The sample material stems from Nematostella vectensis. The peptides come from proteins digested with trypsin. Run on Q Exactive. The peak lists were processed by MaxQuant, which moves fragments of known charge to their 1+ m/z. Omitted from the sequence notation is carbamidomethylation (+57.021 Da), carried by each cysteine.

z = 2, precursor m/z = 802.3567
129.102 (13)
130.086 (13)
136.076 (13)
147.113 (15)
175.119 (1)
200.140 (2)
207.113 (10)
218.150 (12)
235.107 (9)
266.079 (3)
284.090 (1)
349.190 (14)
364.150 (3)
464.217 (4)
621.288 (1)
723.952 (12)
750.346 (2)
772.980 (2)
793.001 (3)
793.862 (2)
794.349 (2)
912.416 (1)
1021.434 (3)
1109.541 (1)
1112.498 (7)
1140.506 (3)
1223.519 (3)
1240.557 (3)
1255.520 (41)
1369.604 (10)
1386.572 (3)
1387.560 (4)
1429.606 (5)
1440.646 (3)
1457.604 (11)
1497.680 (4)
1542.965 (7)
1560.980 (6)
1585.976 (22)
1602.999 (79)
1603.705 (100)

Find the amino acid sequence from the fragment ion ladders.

The uncharged mass of the precursor at m/z 802.3567 (2+) is 1602.699 Da.

y ladder from the C-terminus, baseline water + proton = 19.018:
y1 147.113: +128.095 = K
y2 218.150: +71.037 = A
y3 349.190: +131.040 = M
y4 464.217: +115.027 = D
y ion 912.416: +448.199 = a gap (residues unknown)
y ion 1112.498: +200.082 = tentatively A + E, order unknown
y ion 1240.557: +128.059 = Q
y ion 1369.604: +129.047 = E
y ion 1440.646: +71.042 = A
What remains between the final y ion and the whole peptide (MH+)? 163.06 = Y

Reading from the N-terminal end, the b series starts at a proton (1.007):
b2 235.107: +234.100 = tentatively A + Y, or F + S, or H + P, order unknown
b3 364.150: +129.043 = E
b ion 1255.520: +891.370 = a gap (residues unknown)
b ion 1386.572: +131.052 = M
b ion 1457.604: +71.032 = A
From: last b ion; to: whole peptide (MH+ - H2O); difference: 128.09 = K

Reading, N- to C-terminus: YAEQ(200.082 Da)(448.199 Da)DMAK (unresolved stretches are given as masses).

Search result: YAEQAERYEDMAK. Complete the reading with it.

200.082 = AE (calculated 200.080)
448.199 = RYE (calculated 448.207)
Calculated mass 1602.698 Da; observed 1602.699 Da.

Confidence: 99%
Matched peaks:
m/z 129.102: y1-H2O
m/z 130.086: y1-NH3
m/z 136.076: imm(Y)
m/z 147.113: y1
m/z 200.140: y2-H2O
m/z 207.113: a2
m/z 218.150: y2
m/z 235.107: b2
m/z 349.190: y3
m/z 364.150: b3
m/z 464.217: y4
m/z 912.416: y7
m/z 1112.498: y9
m/z 1240.557: y10
m/z 1255.520: b10
m/z 1369.604: y11
m/z 1386.572: b11
m/z 1429.606: a12
m/z 1440.646: y12
m/z 1457.604: b12
m/z 1603.705: p